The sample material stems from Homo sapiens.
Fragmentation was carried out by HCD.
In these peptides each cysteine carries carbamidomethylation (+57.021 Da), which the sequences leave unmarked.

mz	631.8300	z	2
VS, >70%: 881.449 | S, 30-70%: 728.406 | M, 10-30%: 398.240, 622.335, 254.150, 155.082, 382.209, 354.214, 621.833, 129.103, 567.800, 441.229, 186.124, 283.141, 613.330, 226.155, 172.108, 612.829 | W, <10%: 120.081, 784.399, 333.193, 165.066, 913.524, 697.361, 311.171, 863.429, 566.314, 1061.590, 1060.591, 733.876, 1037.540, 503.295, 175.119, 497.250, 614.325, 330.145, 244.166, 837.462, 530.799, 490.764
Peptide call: GAPGVPSGNGAPGPK, 0.99
Modifications: none
Elemental formula: C54H87N17O18
Calculated mass: 1261.6415 Da
Error: +3.1 ppm
Explained intensity: 58%
Bonds covered: 8 of 14
From protein: Heterogeneous nuclear ribonucleoprotein M (HNRNPM, P52272)
Residues: 23-37
Annotation:
y10 881.45
y4 398.24
PGV internal 254.15
PG internal 155.08
b5 382.21
a5 354.21
y1-H2O 129.10
y13²⁺ 567.80
y10²⁺ 441.23
b4 283.14
y2-H2O 226.16
y9 784.40
y8 697.36
y12 1037.54
y2 244.17
y11²⁺ 490.76